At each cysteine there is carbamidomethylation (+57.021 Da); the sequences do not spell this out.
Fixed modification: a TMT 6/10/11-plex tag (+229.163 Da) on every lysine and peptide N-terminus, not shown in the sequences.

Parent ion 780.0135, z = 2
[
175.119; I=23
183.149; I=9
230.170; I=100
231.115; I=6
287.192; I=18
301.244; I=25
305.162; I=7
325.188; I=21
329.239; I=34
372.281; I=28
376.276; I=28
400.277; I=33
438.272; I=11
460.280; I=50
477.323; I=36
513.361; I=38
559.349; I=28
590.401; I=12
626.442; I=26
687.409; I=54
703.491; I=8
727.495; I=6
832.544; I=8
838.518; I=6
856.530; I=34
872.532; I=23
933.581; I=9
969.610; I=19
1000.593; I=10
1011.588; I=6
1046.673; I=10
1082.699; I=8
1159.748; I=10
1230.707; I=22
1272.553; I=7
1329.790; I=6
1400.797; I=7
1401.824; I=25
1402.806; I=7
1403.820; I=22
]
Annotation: 376.276 = y(1), 477.323 = y(2), 590.401 = y(3), 703.491 = y(4), 832.544 = y(5), 933.581 = y(6), 1046.673 = y(7), 1159.748 = y(8), 287.192 = b(1), 400.277 = b(2), 513.361 = b(3), 626.442 = b(4), 727.495 = b(5), 856.530 = b(6), 969.610 = b(7), 1082.699 = b(8), 838.518 = b(6)-H2O, 372.281 = a(2), 230.170 = intact tag
Peptide candidates: {"GILLTELITK": "almost certain, 99%"}
Theoretical neutral mass: 1558.0111 Da | Bonds covered: 9 of 9 | Protein: Tyrosine-protein kinase Fgr (FGR, P09769) | Residues: 445-454 | Organism: Homo sapiens | Specificity: one end was not made by the enzyme | Order taken from the database: none

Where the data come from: The sample was taken from Homo sapiens. Conditions of this sample: material: lysate mix of HEK293, K-562, HepG2 cells and placenta; method: kinobeads pull-down, TMT labelled. Cleavage enzyme: trypsin.